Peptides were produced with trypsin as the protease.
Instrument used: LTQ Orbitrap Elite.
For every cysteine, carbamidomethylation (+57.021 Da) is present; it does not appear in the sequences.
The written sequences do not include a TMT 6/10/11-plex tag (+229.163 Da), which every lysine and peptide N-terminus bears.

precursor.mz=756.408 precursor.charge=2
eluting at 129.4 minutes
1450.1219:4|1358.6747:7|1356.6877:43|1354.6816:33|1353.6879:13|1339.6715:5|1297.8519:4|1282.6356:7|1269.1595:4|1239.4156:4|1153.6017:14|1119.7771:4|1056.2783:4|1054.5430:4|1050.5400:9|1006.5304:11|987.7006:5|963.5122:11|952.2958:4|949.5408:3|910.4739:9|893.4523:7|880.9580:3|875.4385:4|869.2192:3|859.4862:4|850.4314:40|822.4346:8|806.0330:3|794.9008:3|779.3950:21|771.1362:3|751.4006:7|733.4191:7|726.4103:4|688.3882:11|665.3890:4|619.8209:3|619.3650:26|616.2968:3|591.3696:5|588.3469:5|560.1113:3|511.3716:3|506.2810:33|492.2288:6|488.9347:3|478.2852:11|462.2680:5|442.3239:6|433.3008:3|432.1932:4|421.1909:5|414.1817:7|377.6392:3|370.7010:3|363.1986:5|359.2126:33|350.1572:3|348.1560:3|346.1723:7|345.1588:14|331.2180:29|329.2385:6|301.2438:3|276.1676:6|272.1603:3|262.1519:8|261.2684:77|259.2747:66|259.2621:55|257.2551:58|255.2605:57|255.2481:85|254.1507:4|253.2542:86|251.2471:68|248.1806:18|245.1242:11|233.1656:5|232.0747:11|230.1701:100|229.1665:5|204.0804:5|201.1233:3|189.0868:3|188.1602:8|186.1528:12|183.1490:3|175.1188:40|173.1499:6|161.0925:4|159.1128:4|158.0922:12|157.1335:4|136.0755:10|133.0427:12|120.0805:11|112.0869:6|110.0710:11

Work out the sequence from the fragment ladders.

Precursor: m/z 756.408; charge: 2+; neutral mass: 1510.801 Da.

y series from the C-terminal end, starting value H2O + H+ (19.018):
y1 175.1188: +156.1010 = R
y2 262.1519: +87.0331 = S
y3 363.1986: +101.0467 = T
y4 462.2680: +99.0694 = V
y 733.4191: +271.1511 = an open gap
y 893.4523: +160.0332 = C(+57.02)
y 1006.5304: +113.0781 = L/I
y 1153.6017: +147.0713 = F
Last y -> MH+ (whole peptide): 358.21 = E with the terminal +229.16

b fragments, read from the N-terminus, starting with one proton (1.007):
b1 359.2126: +358.2053 = E with the terminal +229.16
b2 506.2810: +147.0684 = F
b3 619.3650: +113.0840 = L/I
b4 779.3950: +160.0300 = C(+57.02)
b5 850.4314: +71.0364 = A
b6 963.5122: +113.0808 = L/I
b7 1050.5400: +87.0278 = S

EFICALSVTSR, calculated mass 1510.802 Da, is the peptide that was matched. Note that the steps do not separate L from I.

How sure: very strong
Marked peaks: 112.0869 [immonium R-NH3], 120.0805 [immonium F], 133.0427 [immonium C(cam)], 158.0922 [y1-NH3], 175.1188 [y1], 230.1701 [intact tag], 245.1242 [y2-NH3], 254.1507 [int ALS-H2O], 262.1519 [y2], 272.1603 [int ALS], 331.2180 [a1], 345.1588 [int ICA], 346.1723 [y3-NH3], 359.2126 [b1], 363.1986 [y3], 421.1909 [int FIC], 432.1932 [int CALS], 462.2680 [y4], 478.2852 [a2], 492.2288 [int FICA], 506.2810 [b2], 591.3696 [a3], 619.3650 [b3], 733.4191 [y7], 751.4006 [a4], 779.3950 [b4], 822.4346 [a5], 850.4314 [b5], 875.4385 [y8-H2O], 893.4523 [y8], 963.5122 [b6], 1006.5304 [y9], 1050.5400 [b7], 1153.6017 [y10]